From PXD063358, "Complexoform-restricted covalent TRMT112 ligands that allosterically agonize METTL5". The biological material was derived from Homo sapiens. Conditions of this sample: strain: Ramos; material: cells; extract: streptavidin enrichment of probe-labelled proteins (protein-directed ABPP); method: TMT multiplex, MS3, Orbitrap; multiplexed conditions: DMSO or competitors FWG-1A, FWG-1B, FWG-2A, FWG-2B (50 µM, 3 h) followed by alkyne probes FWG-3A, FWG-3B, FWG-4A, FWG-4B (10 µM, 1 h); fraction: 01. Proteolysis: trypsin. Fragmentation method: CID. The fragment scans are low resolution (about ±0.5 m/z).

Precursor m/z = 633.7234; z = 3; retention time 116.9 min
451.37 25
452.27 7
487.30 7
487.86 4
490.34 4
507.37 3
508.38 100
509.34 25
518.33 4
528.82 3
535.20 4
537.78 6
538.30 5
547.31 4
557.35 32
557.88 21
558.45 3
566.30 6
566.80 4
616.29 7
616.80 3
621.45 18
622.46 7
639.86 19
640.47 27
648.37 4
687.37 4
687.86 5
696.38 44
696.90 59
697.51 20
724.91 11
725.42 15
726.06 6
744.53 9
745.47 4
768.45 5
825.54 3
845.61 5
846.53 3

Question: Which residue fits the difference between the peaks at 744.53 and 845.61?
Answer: The match is threonine (T): gap 101.08, residue mass 101.05.

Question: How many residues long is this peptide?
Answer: It has 13 residues.

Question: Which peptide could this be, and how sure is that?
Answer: (tmtpro)-NVLLTGATGFLGK(tmtpro)
Match confidence: 99%

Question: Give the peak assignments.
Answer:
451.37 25 y1
452.27 7 y1 iso1
487.30 7 b7^2
487.86 4 ?
490.34 4 ?
507.37 3 ?
508.38 100 y2
509.34 25 y2 iso1
518.33 4 b2
528.82 3 ?
535.20 4 ?
537.78 6 ?
538.30 5 ?
547.31 4 ?
557.35 32 b9-H2O^2
557.88 21 ?
558.45 3 ?
566.30 6 ?
566.80 4 ?
616.29 7 ?
616.80 3 ?
621.45 18 y3
622.46 7 y3 iso1
639.86 19 b10^2
640.47 27 ?
648.37 4 ?
687.37 4 ?
687.86 5 ?
696.38 44 ?
696.90 59 b11^2
697.51 20 ?
724.91 11 ?
725.42 15 b12^2
726.06 6 ?
744.53 9 b4
745.47 4 b4 iso1
768.45 5 y4
825.54 3 y5
845.61 5 b5
846.53 3 ?